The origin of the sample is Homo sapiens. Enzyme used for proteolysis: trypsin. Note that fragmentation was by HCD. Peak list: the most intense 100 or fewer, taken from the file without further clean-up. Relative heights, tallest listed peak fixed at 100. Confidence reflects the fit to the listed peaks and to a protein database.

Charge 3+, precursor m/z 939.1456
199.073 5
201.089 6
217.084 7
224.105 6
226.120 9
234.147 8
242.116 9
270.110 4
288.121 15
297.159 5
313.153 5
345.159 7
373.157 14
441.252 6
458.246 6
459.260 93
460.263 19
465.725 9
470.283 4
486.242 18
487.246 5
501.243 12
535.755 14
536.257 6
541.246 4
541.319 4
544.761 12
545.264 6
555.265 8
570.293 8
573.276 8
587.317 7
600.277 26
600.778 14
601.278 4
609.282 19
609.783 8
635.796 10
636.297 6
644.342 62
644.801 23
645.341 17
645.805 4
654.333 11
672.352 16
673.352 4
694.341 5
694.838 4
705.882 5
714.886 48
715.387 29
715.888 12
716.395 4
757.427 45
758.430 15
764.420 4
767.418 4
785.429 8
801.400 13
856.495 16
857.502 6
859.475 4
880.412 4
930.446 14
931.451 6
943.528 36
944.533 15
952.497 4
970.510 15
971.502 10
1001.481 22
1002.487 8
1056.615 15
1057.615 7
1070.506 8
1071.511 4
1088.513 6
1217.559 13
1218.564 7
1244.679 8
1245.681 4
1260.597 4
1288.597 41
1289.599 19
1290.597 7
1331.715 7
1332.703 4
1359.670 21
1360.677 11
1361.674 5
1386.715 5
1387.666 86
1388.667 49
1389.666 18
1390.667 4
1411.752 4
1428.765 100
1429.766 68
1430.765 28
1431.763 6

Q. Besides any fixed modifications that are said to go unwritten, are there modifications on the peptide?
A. Yes. Mods: deamidation on Q7.

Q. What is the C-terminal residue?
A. Lysine (K)

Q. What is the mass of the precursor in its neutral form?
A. Neutral mass = 3 × (m/z − 1.00728) = 2814.415 Da.

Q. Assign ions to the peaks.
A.
234.15	y2 +SK
459.26	y4 +PQ
587.32	y5 +Q
644.34	y6 +G
757.43	y7 +L
856.50	y8 +V
943.53	y9 +S
1056.62	y10 +L
1244.68	y12 +GM
1331.72	y13 +S
1428.77	y14 +P
714.89	y14^2+
764.42	y15^2+ +V
541.32	b5
672.35	b6 +M
801.40	b7 +Q[Deamidated]
930.45	b8 +E
465.73	b8^2+
1001.48	b9 +A
501.24	b9^2+
1088.51	b10 +S
544.76	b10^2+
1217.56	b11 +E
609.28	b11^2+
1288.60	b12 +A
644.80	b12^2+
1387.67	b13 +V
694.34	b13^2+
880.41	b17^2+
441.25	y4-18
570.29	y5-17
705.88	y14-18^2+
1070.51	b10-18
535.76	b10-18^2+
600.28	b11-18^2+
635.80	b12-18^2+
1260.60	a12
1359.67	a13
199.07	int SE-18
201.09	int AE
217.08	int SE
224.11	int PSG-18
226.12	int QP
242.12	int PSG
270.11	int EAS-18
288.12	int EAS
313.15	int PQS
373.16	int PSGM
486.24	int PSGML
573.28	int PSGMLS
460.26	y4 13C
487.25	int PSGML 13C
536.26	b10-18^2+ 13C
545.26	b10^2+ 13C
600.78	b11-18^2+ 13C
601.28	b11-18^2+ 13C2
609.78	b11^2+ 13C
636.30	b12-18^2+ 13C
645.34	y6 13C
673.35	b6 13C
694.84	b13^2+ 13C
715.39	y14^2+ 13C
715.89	y14^2+ 13C2
716.40	y14^2+ 13C3
758.43	y7 13C
857.50	y8 13C
931.45	b8 13C
944.53	y9 13C
1002.49	b9 13C
1057.62	y10 13C
1071.51	b10-18 13C
1218.56	b11 13C
1245.68	y12 13C
1289.60	b12 13C
1290.60	b12 13C2
1360.68	a13 13C
1361.67	a13 13C2
1388.67	b13 13C
1389.67	b13 13C2
1390.67	b13 13C3
1429.77	y14 13C
1430.77	y14 13C2
1431.76	y14 13C3

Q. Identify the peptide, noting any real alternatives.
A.
1) IRAEAMQ[Deamidated]EASEAVPSGMLSVLGQPQSK - firm, 99%

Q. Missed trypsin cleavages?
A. The count is 1, after R2.

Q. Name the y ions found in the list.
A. y2, y4, y5, y6, y7, y8, y9, y10, y12, y13, y14 and y15.

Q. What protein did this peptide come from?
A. Malonyl-CoA-acyl carrier protein transacylase, mitochondrial (MCAT, Q8IVS2), residues 177 to 203.